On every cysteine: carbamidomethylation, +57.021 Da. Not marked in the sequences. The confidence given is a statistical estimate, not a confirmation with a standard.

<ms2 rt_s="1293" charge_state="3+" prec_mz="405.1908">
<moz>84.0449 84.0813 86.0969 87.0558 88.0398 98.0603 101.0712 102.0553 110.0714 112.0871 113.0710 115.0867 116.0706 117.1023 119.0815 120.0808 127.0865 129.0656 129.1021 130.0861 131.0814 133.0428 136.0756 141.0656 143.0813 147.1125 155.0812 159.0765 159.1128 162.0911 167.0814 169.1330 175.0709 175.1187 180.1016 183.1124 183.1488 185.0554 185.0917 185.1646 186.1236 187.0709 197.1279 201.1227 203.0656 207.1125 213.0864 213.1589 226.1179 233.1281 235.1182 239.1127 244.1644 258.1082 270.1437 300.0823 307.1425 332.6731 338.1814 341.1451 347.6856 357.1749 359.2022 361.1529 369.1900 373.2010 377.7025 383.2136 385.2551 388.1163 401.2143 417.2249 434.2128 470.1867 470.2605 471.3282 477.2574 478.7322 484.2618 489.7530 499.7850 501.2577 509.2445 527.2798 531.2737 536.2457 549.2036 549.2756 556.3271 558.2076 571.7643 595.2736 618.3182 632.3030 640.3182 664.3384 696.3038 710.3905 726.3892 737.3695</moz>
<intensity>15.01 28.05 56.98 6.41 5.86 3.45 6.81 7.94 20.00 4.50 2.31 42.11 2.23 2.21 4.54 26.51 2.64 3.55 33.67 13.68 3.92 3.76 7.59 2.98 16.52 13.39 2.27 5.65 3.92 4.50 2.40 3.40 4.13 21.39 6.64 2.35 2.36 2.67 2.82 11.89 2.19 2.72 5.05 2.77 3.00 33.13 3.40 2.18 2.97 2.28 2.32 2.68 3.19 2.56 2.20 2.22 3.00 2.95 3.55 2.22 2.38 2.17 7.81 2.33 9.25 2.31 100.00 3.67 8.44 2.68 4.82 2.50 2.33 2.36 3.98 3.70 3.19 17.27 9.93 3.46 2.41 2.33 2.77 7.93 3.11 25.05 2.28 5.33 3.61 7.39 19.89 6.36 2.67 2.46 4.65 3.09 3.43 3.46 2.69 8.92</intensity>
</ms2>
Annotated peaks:
y1	175.1187
y2	338.1814
y5^2	377.7025
y7^2	478.7322
y8^2	536.2457
y9^2	571.7643
b2	143.0813
b3	258.1082
y3-NH3	477.2574
y4-NH3	640.3182
y5-NH3	737.3695
y5-NH3^2	369.1900
a2	115.0867
int(PYR)	417.2249
imm D	88.0398
imm R-NH3	112.0871
imm Y	136.0756
Sequence: AADSDPYRYR
Confidence: confident
Other candidates: -
Molecular formula: C52H76N16O18 | Cleavages seen: 6 of 9 | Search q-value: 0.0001 | From protein: Caspase-3 (CASP3, A0A671VEE6) | Neutral mass: 1212.551 Da | Order not shown by the fragments: S4-D5, P6-R8

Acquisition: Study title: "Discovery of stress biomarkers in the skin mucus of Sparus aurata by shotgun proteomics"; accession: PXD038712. The sample was prepared from Sparus aurata. Enzymatic digestion was performed using trypsin. Mass spectrometer used: Q Exactive.